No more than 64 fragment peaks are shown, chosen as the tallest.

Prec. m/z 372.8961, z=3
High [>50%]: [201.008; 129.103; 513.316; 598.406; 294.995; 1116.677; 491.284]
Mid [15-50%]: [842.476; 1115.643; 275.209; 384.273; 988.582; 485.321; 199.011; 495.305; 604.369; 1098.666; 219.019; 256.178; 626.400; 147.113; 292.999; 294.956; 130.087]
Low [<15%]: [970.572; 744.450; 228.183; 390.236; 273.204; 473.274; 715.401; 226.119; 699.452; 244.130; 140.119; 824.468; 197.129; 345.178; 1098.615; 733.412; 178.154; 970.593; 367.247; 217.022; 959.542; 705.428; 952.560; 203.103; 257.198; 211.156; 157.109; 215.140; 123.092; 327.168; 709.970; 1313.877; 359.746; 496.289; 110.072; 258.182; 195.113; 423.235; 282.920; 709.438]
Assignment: RVKEITDKK [very strong, 99%]
Modified residues: none; Formula: C48H89N15O15; Theoretical neutral mass: 1115.6663 Da; Mass error: +0.2 ppm; Matched intensity: 59%; Bond coverage: 7 of 8; Protein's organism: Homo sapiens; Measured neutral mass: 1115.666 Da
Fragment annotation:
147.11  y1
275.21  y2
390.24  y3
491.28  y4
604.37  y5
733.41  y6
256.18  b2
384.27  b3
513.32  b4
626.40  b5
842.48  b7
970.57  b8
129.10  y1-H2O
130.09  y1-NH3
257.20  y2-H2O
258.18  y2-NH3
473.27  y4-H2O
715.40  y6-H2O
367.25  b3-NH3
495.31  b4-H2O
496.29  b4-NH3
709.44  b6-H2O
824.47  b7-H2O
952.56  b8-H2O
228.18  a2
485.32  a4
598.41  a5
1116.68  p
327.17  int TDK-H2O
345.18  int TDK

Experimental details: The sample material stems from Homo sapiens. Sample details: strain: ECN90 beta-cell line; material: pancreatic beta cells; treatment: interferon-alpha; fraction: even HPLC fractions pool. Prep note: protease digestion skipped. Source instrument: Q Exactive HF.